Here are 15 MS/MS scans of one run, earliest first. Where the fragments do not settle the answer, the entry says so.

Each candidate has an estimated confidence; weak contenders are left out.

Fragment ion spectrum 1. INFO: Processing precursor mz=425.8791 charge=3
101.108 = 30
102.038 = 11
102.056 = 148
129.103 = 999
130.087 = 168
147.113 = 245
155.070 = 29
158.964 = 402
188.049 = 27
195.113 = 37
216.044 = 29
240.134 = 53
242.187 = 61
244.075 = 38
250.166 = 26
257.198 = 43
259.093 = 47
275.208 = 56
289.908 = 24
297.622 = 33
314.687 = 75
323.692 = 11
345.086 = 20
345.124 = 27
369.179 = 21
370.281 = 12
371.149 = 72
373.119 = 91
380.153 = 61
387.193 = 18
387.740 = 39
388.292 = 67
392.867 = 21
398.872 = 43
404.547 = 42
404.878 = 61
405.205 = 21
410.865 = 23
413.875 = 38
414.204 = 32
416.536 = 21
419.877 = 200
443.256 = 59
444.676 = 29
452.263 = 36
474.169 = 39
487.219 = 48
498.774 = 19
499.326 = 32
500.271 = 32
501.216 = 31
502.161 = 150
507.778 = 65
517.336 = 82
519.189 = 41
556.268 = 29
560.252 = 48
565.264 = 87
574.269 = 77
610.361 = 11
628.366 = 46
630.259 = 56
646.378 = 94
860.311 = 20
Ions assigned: 147.113: y1 +K | 275.208: y2 +K | 388.292: y3 +L | 517.336: y4 +E | 646.378: y5 +E | 323.692: y5^2 | 387.740: y6^2 +K | 452.263: y7^2 +E | 507.778: y8^2 +E[Dehydrated] | 373.119: b3 +M[Oxidation]NE[Dehydrated] | 502.161: b4 +E | 630.259: b5 +K | 380.153: b6^2 +E | 444.676: b7^2 +E | 501.216: b8^2 +L | 565.264: b9^2 +K | 129.103: y1-H2O | 130.087: y1-NH3 | 257.198: y2-H2O | 370.281: y3-H2O | 499.326: y4-H2O | 250.166: y4-H2O^2 | 628.366: y5-H2O | 314.687: y5-H2O^2 | 443.256: y7-H2O^2 | 498.774: y8-H2O^2 | 244.075: b2-H2O | 371.149: b6-H2O^2 | 345.124: a3 | 474.169: a4 | 404.547: prec-CH4SO^3 | 419.877: prec-H2O^3 | 242.187: internal LK | 259.093: internal EE | 369.179: internal E[Dehydrated]EK | 500.271: internal KEEL | 101.108: Imm-K | 102.056: Imm-E | 404.878: prec-CH4SO^3 iso1
First choice: M[Oxidation]NE[Dehydrated]EKEELKK
ID confidence: leaning
Lower-ranked matches: M[Oxidation]NEE[Dehydrated]KEELKK (doubtful)
The doubt is over which residue is modified.
Protein: TNFAIP3-interacting protein 1 (TNIP1, Q15025)
Position in protein: 483-492
Species: Homo sapiens

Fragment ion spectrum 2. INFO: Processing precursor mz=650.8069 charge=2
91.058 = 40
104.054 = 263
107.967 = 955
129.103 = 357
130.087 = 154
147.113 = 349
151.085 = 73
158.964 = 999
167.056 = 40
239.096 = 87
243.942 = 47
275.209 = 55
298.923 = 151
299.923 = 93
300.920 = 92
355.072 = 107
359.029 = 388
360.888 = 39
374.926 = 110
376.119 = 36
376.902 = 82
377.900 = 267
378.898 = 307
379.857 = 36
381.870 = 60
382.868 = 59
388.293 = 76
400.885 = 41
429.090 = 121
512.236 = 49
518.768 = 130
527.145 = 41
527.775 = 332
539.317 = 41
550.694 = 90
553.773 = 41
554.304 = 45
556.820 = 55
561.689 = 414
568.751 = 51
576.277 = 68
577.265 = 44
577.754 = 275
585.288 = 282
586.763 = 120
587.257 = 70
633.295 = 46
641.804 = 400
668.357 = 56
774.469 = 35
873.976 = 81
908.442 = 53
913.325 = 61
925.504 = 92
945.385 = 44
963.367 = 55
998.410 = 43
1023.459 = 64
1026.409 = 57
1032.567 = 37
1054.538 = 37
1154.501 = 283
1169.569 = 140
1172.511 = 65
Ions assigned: 147.113: y1 +K | 275.209: y2 +K | 388.293: y3 +L | 668.357: y5 +E[Cation:Na]E | 1169.569: y10 | 585.288: y10^2 | 913.325: b8 | 1026.409: b9 +L | 1154.501: b10 +K | 577.754: b10^2 | 129.103: y1-H2O | 130.087: y1-NH3 | 568.751: b10-H2O^2 | 998.410: a9 | 641.804: prec-H2O^2 | 104.054: Imm-M
First choice: MPAMMAEELKK and a sodium ion in place of a proton (+21.982 Da), position not fixed by the fragments
ID confidence: fairly confident
Lower-ranked matches: none
Protein: Isoform 3 of Myosin-7B (MYH7B, A7E2Y1-3)
Position in protein: 1-11
Species: Homo sapiens

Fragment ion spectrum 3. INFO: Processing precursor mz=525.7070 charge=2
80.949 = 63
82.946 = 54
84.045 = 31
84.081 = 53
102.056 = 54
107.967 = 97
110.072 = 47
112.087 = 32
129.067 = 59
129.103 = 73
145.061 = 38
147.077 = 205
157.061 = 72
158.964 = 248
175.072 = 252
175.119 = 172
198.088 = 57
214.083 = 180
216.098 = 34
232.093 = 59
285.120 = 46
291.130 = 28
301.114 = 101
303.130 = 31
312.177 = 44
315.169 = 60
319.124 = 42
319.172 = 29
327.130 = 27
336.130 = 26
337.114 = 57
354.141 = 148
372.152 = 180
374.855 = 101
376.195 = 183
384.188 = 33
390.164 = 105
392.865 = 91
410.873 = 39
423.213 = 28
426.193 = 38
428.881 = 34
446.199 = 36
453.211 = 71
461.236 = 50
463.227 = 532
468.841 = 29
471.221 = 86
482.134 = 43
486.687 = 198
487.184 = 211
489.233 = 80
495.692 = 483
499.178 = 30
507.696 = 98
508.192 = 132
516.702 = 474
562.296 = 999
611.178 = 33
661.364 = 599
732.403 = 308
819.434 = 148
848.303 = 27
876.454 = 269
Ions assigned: 175.119: y1 +R | 312.177: y2 +H | 482.134: b3 +QWE[Cation:Ca] | 611.178: b4 +E | 423.213: y3-NH3 | 516.702: prec-H2O^2 | 84.045: Imm-E-H2O | 102.056: Imm-E | 110.072: Imm-H | 112.087: Imm-R-NH3
First choice: QWEEQHR plus a calcium ion in place of two protons (+37.947 Da), site not determined
ID confidence: tentative
Lower-ranked matches: none

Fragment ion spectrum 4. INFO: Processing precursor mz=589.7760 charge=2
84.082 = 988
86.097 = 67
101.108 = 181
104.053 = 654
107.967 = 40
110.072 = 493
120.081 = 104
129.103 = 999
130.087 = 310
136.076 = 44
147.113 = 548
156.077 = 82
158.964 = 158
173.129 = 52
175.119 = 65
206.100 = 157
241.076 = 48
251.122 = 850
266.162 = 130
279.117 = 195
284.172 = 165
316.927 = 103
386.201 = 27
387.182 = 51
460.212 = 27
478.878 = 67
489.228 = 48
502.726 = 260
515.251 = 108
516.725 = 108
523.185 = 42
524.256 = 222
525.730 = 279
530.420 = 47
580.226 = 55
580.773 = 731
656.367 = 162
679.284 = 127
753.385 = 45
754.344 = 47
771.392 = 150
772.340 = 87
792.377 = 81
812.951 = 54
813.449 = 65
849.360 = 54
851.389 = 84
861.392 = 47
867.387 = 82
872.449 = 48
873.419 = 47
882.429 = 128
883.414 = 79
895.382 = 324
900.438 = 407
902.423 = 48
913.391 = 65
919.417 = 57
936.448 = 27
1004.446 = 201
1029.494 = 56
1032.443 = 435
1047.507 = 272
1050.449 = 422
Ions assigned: 147.113: y1 +K | 284.172: y2 +H | 387.182: y3 +C | 656.367: y5 +RL | 771.392: y6 +D | 386.201: y6^2 | 900.438: y7 +E | 1047.507: y8 +F | 524.256: y8^2 | 279.117: b2 +MF | 523.185: b4 +ED | 679.284: b5 +R | 792.377: b6 +L | 895.382: b7 +C | 1032.443: b8 +H | 516.725: b8^2 | 129.103: y1-H2O | 130.087: y1-NH3 | 266.162: y2-H2O | 753.385: y6-H2O | 882.429: y7-H2O | 883.414: y7-NH3 | 1029.494: y8-H2O | 515.251: y8-H2O^2 | 251.122: a2 | 867.387: a7 | 1004.446: a8 | 580.773: prec-H2O^2 | 241.076: internal CH | 84.082: Imm-K-NH3 | 86.097: Imm-L/I | 101.108: Imm-K | 104.053: Imm-M | 110.072: Imm-H | 120.081: Imm-F
First choice: MFEDRLCHK
ID confidence: fairly confident
Lower-ranked matches: none
Protein: Glutathione S-transferase class-mu 26 kDa isozyme (P08515)
Position in protein: 132-140
Species: Schistosoma japonicum

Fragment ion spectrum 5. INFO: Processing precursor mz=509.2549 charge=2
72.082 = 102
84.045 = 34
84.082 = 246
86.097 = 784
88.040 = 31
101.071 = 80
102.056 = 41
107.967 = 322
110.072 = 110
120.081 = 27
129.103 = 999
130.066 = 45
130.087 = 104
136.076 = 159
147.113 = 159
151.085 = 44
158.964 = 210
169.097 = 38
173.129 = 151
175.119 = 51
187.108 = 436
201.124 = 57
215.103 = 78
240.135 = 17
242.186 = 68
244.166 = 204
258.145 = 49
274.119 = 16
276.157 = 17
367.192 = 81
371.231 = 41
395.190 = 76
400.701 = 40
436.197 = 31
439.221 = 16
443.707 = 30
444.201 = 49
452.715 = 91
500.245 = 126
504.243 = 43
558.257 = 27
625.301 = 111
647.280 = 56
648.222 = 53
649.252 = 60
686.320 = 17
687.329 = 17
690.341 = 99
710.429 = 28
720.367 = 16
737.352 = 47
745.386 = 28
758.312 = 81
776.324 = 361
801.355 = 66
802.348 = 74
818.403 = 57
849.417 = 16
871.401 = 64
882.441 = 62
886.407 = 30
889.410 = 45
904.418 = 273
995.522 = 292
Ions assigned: 147.113: y1 +K | 647.280: y4 +WYE[Cation:Na] | 776.324: y5 +E | 904.418: y6 +K | 452.715: y6^2 | 242.186: b2 +IK | 371.231: b3 +E | 720.367: b5 +WY | 871.401: b6 +E[Cation:Na] | 436.197: b6^2 | 129.103: y1-H2O | 130.087: y1-NH3 | 758.312: y5-H2O | 886.407: y6-H2O | 443.707: y6-H2O^2 | 444.201: y6-NH3^2 | 500.245: prec-H2O^2 | 84.045: Imm-E-H2O | 84.082: Imm-K-NH3 | 86.097: Imm-L/I | 102.056: Imm-E | 136.076: Imm-Y
First choice: IKEWYEK plus a sodium ion in place of a proton (+21.982 Da), site not determined
ID confidence: fairly confident
Lower-ranked matches: none
Protein: Keratin, type I cytoskeletal 10 (KRT10, P13645)
Position in protein: 178-184
Species: Homo sapiens

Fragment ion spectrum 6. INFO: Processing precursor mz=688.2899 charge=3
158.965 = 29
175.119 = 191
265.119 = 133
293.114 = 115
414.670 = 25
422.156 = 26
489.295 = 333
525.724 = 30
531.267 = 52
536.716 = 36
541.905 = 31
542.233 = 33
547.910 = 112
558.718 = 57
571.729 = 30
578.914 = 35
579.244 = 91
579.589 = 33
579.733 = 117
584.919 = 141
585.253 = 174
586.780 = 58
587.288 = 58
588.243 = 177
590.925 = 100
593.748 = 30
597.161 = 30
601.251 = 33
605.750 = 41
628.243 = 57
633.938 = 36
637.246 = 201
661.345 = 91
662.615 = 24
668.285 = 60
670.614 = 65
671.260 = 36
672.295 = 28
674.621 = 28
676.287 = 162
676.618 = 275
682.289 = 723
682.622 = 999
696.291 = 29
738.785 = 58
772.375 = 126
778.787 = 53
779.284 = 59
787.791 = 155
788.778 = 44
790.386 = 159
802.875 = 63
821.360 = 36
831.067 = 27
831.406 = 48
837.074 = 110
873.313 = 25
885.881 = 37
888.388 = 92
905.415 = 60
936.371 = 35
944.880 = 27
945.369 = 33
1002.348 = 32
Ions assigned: 175.119: y1 +R | 489.295: y3 +KW | 661.345: y5 +GD | 790.386: y6 +E | 905.415: y7 +D | 696.291: y10^2 +YE[Cation:Ca]R | 821.360: y12^2 +HL | 547.910: y12^3 | 885.881: y13^2 +E | 590.925: y13^3 | 633.938: y14^3 +E | 293.114: b2 +YE | 422.156: b3 +E | 672.295: b5 +HL | 1002.348: b7 +YE[Cation:Ca] | 579.733: b8^2 +R | 637.246: b9^2 +D | 787.791: b12^2 +EGD | 944.880: b14^2 +KW | 772.375: y6-H2O | 888.388: y7-NH3 | 605.750: y9-H2O^2 | 628.243: b9-H2O^2 | 778.787: b12-H2O^2 | 779.284: b12-NH3^2 | 936.371: b14-NH3^2 | 265.119: a2 | 682.289: prec-H2O^3 | 682.622: prec-NH3^3
First choice: YEEHLYERDEGDKWR + a calcium ion in place of two protons (+37.947 Da) (site open)
ID confidence: fairly confident
Lower-ranked matches: none
Protein: Glutathione S-transferase class-mu 26 kDa isozyme (P08515)
Position in protein: 28-42
Species: Schistosoma japonicum

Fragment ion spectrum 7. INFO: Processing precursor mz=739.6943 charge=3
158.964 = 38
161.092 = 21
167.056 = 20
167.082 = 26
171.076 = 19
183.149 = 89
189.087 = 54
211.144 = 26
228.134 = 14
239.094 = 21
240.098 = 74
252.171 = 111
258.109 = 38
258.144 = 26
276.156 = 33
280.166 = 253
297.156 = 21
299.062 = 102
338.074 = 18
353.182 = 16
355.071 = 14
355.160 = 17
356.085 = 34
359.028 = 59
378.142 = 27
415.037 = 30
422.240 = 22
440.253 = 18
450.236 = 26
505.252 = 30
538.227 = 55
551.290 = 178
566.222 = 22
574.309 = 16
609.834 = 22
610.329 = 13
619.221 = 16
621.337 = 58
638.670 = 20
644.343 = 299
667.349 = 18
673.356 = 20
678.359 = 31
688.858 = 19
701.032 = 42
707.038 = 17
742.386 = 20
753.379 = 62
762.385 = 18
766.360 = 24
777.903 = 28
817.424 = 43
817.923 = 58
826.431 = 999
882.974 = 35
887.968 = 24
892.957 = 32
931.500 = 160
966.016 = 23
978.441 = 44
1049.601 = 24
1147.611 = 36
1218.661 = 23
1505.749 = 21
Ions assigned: 276.156: y2 +EK | 1147.611: y10 | 574.309: y10^2 | 678.359: y12^2 +HA | 742.386: y13^2 +Q | 777.903: y14^2 +A | 826.431: y15^2 +P | 882.974: y16^2 +I | 931.500: y17^2 +P | 621.337: y17^3 | 189.087: b2 +TS | 356.085: b3 +S[Phospho] | 566.222: b5 +PI | 258.144: y2-H2O | 817.424: y15-H2O^2 | 817.923: y15-NH3^2 | 966.016: y18-H3PO4^2 | 171.076: b2-H2O | 258.109: b3-H3PO4 | 338.074: b3-H2O | 355.160: b4-H3PO4 | 161.092: a2 | 538.227: a5 | 707.038: prec-H3PO4^3 | 183.149: internal PI-CO | 211.144: internal PI | 297.156: internal PAQ | 378.142: internal S[Phospho]PI | 505.252: internal PAQHA
First choice: TSS[Phospho]PIPAQHAPRPYASSLEK
ID confidence: confident
Lower-ranked matches: none
Molecular formula: C94H150N27O33P
Protein: E3 ubiquitin-protein ligase RNF31 (RNF31, Q96EP0)
Position in protein: 435-454
Species: Homo sapiens

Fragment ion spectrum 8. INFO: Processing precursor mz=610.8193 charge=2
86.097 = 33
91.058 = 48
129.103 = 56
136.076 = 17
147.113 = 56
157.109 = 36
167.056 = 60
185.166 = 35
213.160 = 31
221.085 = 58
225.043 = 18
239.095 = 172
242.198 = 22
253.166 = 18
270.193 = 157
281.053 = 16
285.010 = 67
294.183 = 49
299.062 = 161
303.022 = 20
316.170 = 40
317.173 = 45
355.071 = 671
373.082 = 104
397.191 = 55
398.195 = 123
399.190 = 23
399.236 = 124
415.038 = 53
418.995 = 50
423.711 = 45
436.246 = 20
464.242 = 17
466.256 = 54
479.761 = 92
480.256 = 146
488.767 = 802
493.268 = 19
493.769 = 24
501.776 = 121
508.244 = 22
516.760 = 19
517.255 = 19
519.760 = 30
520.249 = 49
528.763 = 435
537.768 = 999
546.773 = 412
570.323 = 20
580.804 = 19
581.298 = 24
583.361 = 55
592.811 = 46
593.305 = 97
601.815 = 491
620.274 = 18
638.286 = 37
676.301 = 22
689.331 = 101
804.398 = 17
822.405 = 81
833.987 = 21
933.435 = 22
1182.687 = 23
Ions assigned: nothing assigned
First choice: no confident match

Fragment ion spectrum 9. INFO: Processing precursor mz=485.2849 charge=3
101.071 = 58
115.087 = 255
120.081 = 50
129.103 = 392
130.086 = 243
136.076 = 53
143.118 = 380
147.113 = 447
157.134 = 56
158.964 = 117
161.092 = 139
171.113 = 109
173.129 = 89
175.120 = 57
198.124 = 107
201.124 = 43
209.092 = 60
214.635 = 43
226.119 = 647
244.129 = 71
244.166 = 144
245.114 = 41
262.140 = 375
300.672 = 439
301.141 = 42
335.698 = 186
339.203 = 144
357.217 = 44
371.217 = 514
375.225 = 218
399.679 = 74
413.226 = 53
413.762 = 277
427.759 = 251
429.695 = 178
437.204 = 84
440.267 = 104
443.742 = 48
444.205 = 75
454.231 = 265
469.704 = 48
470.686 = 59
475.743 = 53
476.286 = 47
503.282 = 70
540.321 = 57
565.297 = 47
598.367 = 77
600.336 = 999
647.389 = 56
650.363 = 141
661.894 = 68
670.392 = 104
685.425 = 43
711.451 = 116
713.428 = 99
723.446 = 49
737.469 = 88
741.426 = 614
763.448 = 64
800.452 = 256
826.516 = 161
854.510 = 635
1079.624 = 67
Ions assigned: 147.113: y1 +K | 262.140: y2 +D | 375.225: y3 +L | 503.282: y4 +Q | 440.267: b4 | 476.286: b8^2 | 1079.624: b9 +Q | 540.321: b9^2 | 129.103: y1-H2O | 130.086: y1-NH3 | 244.129: y2-H2O | 245.114: y2-NH3 | 357.217: y3-H2O | 670.392: y11-NH3^2 | 101.071: Imm-Q
First choice: PSRVLRELQLDK
ID confidence: tentative
Lower-ranked matches: none

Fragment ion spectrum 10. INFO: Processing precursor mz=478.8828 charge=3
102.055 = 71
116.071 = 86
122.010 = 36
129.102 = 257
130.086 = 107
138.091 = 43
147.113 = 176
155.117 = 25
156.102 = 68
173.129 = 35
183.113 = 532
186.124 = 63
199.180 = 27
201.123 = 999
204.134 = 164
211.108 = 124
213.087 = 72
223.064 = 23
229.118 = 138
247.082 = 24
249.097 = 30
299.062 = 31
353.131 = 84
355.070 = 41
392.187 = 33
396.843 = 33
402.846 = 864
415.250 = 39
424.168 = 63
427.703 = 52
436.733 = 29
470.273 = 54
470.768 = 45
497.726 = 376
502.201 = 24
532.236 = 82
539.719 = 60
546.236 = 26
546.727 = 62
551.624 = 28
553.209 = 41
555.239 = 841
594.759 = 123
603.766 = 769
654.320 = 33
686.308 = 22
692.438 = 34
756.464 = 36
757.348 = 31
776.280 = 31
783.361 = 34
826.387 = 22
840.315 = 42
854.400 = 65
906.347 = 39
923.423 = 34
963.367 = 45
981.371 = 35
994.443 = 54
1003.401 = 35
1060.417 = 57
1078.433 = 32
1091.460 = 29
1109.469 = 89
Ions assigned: 147.113: y1 +K | 204.134: y2 +G | 353.131: y3 +C[+45.9877] | 424.168: y4 +A | 553.209: y5 +E | 994.443: y9 | 497.726: y9^2 | 1109.469: y10 +N[+0.9840] | 555.239: y10^2 | 603.766: y11^2 +P | 402.846: y11^3 | 229.118: b2 +EV | 129.102: y1-H2O | 130.086: y1-NH3 | 186.124: y2-H2O | 1091.460: y10-H2O | 546.236: y10-H2O^2 | 546.727: y10-NH3^2 | 594.759: y11-H2O^2 | 211.108: b2-H2O | 102.055: a1 | 201.123: a2 | 213.087: internal PN[+0.9840] | 654.320: internal PN[+0.9840]GLRD
First choice: EVPN[+0.9840]GLRDEAC[+45.9877]GK
ID confidence: fairly confident
Lower-ranked matches: none
Protein: E3 ubiquitin-protein ligase RNF31 (RNF31, Q96EP0)
Position in protein: 976-988
Species: Homo sapiens

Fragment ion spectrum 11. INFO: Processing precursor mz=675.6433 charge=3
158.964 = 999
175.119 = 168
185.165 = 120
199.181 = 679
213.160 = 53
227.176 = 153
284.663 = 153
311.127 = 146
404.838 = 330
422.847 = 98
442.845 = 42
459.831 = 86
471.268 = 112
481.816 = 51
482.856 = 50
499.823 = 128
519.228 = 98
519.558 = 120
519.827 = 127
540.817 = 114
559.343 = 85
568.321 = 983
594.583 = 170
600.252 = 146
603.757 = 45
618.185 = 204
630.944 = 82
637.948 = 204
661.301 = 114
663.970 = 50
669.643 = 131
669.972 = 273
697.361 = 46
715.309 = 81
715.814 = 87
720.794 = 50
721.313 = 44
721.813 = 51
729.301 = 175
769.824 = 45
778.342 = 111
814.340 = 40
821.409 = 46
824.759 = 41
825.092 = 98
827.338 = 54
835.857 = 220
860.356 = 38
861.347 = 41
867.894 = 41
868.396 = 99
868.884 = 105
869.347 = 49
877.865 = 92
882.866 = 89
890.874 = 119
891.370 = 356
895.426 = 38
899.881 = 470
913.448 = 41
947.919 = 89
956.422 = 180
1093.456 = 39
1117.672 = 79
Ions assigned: 175.119: y1 +R | 471.268: y5 | 568.321: y6 +P | 284.663: y6^2 | 721.313: y13^2 | 778.342: y14^2 +N | 835.857: y15^2 +D | 899.881: y16^2 +Q | 600.252: y16^3 | 956.422: y17^2 +L | 637.948: y17^3 | 227.176: b2 +LL | 769.824: y14-NH3^2 | 827.338: y15-NH3^2 | 890.874: y16-H2O^2 | 891.370: y16-NH3^2 | 947.919: y17-NH3^2 | 199.181: a2 | 669.643: prec-H2O^3 | 669.972: prec-NH3^3 | 721.813: y13^2 iso1
First choice: LLQDNNVMFNTEPPAGAR plus a calcium ion in place of two protons (+37.947 Da), site not determined
ID confidence: tentative
Lower-ranked matches: none

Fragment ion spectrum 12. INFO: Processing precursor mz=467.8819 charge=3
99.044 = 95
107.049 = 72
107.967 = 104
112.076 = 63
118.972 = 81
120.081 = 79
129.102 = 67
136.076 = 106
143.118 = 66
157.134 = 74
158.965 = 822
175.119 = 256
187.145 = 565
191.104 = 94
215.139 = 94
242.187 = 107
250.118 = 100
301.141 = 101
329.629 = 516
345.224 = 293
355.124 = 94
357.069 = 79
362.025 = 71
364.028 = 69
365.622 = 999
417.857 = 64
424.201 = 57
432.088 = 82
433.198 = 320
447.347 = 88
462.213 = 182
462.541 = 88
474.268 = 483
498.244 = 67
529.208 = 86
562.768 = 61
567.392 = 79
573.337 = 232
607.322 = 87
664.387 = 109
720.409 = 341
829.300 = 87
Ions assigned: 175.119: y1 +R | 345.224: y3 +AV | 474.268: y4 +E | 573.337: y5 +V | 498.244: y9^2 | 562.768: y10^2 +E | 829.300: b7 | 250.118: a2 | 462.213: prec-NH3^3 | 136.076: Imm-Y
First choice: NYELGDVVEAVR with a calcium ion in place of two protons (+37.947 Da); the site is not settled
ID confidence: fairly confident
Lower-ranked matches: none
Protein: E3 ubiquitin-protein ligase RNF31 (RNF31, Q96EP0)
Position in protein: 672-683
Species: Homo sapiens

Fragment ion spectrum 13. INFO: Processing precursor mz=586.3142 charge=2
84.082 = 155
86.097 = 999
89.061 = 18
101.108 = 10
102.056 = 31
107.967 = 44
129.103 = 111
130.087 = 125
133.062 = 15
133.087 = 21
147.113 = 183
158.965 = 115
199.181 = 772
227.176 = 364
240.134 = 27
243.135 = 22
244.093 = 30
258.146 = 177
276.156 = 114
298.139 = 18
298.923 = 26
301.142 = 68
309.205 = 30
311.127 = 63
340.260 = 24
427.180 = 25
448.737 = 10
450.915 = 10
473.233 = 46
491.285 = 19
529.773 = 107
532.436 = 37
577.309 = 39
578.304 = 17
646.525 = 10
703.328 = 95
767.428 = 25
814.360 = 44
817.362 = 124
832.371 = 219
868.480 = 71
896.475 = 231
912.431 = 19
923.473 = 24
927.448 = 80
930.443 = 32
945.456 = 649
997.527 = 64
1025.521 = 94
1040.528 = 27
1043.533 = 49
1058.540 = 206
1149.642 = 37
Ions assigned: 147.113: y1 +K | 276.156: y2 +E | 427.180: y3 +E[Cation:Na] | 703.328: y5 +YL | 832.371: y6 +E | 945.456: y7 +L | 473.233: y7^2 | 1058.540: y8 +L | 529.773: y8^2 | 227.176: b2 +LL | 340.260: b3 +L | 896.475: b7 | 1025.521: b8 +E | 129.103: y1-H2O | 130.087: y1-NH3 | 258.146: y2-H2O | 814.360: y6-H2O | 927.448: y7-H2O | 1040.528: y8-H2O | 199.181: a2 | 868.480: a7 | 997.527: a8 | 577.309: prec-H2O^2 | 243.135: internal LE | 84.082: Imm-K-NH3 | 86.097: Imm-L/I | 101.108: Imm-K | 102.056: Imm-E
First choice: LLLEYLEEK + a sodium ion in place of a proton (+21.982 Da) (site open)
ID confidence: fairly confident
Lower-ranked matches: none
Protein: Glutathione S-transferase class-mu 26 kDa isozyme (P08515)
Position in protein: 19-27
Species: Schistosoma japonicum

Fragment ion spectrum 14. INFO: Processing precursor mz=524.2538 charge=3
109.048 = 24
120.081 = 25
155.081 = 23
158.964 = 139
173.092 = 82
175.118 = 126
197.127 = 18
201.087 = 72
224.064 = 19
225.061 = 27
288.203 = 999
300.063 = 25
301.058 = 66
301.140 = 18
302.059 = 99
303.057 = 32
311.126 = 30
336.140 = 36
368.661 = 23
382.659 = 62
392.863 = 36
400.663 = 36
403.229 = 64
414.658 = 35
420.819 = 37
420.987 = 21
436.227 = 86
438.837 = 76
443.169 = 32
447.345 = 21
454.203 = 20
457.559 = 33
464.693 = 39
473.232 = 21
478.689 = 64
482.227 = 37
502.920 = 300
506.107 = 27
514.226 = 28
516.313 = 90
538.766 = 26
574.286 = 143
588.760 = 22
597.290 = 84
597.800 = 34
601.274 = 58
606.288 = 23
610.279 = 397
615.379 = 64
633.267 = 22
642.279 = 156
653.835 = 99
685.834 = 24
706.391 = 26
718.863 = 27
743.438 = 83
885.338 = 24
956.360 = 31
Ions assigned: 175.118: y1 +R | 288.203: y2 +I | 403.229: y3 +D | 516.313: y4 +L | 615.379: y5 +V | 743.438: y7 +GA | 685.834: y12^2 | 457.559: y12^3 | 201.087: b2 +AE | 885.338: b8 | 956.360: b9 +A | 653.835: y12-CH4SO^2 | 173.092: a2 | 502.920: prec-CH4SO^3
First choice: AEISM[Oxidation]LEGAVLDIR, carrying a calcium ion in place of two protons (+37.947 Da) at an undetermined site
ID confidence: fairly confident
Lower-ranked matches: none
Protein: Glutathione S-transferase class-mu 26 kDa isozyme (P08515)
Position in protein: 90-103
Species: Schistosoma japonicum

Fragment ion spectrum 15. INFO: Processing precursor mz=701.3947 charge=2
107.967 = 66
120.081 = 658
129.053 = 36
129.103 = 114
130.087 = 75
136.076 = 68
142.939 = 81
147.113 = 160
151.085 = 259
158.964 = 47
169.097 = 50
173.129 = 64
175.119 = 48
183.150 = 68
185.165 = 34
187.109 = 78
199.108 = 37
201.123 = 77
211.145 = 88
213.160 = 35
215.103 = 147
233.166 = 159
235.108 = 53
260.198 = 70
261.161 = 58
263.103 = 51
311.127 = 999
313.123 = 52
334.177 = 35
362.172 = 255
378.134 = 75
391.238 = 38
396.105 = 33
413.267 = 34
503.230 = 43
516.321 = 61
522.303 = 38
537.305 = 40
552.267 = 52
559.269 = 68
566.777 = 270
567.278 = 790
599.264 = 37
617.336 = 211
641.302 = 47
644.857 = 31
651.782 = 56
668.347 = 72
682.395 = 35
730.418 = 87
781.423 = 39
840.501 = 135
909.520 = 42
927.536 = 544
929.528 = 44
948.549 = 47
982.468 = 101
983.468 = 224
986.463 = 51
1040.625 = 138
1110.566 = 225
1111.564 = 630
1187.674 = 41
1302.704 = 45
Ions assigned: nothing assigned
First choice: none found

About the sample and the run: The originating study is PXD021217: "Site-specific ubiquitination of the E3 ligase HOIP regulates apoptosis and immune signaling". Species sampled: Homo sapiens. Conditions of this sample: strain: HEK293T; material: cells; extract: GST-linear TUBE pulldown, in-gel tryptic digest. Enzyme used for proteolysis: trypsin. Acquisition details: instrument Q Exactive, fragmentation HCD.